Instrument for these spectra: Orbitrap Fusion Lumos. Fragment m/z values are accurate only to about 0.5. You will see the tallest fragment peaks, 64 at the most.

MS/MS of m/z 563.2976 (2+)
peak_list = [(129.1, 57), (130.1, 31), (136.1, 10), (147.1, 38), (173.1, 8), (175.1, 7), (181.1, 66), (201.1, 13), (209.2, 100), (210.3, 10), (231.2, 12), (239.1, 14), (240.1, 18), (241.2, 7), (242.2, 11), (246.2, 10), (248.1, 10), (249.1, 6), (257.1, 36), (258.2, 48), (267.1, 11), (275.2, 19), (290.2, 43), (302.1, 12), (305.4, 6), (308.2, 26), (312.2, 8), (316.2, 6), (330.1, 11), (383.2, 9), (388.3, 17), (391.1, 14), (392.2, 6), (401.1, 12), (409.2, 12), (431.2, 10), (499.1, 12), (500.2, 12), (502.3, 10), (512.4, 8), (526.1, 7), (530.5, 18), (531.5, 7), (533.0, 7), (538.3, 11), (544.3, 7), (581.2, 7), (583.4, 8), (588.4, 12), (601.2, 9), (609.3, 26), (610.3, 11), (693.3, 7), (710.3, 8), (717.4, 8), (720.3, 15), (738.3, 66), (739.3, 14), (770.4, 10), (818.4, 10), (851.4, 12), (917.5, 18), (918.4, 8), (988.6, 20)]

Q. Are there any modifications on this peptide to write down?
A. Yes. On the peptide: phosphorylation on S2.

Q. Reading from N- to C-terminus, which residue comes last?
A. K (lysine).

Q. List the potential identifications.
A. KS[Phospho]LEAELKK
Conf.: confident, 99%

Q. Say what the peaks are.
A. y1 +K at 147.1, y2 +K at 275.2, y3 +L at 388.3, y5 +AE at 588.4, y6 +E at 717.4, b3 +KS[Phospho]L at 409.2, b4 +E at 538.3, b5 +A at 609.3, b6 +E at 738.3, b7 +L at 851.4, y1-H2O at 129.1, y2-H2O at 257.1, y2-NH3 at 258.2, b3-H2O at 391.1, b6-H2O at 720.3, a5 at 581.2, a6 at 710.3, b5 M+1 at 610.3, b6 M+1 at 739.3

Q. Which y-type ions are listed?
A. y1, y2, y3, y5 and y6.

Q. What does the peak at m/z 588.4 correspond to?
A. The signal at m/z 588.4 is annotated y5: the last 5 residues (AELKK), charge 1+.

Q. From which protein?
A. Cilia- and flagella-associated protein 43 (Cfap43, E9Q7R9), residues 1197 to 1205.

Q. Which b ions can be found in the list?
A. b3, b4, b5, b6 and b7.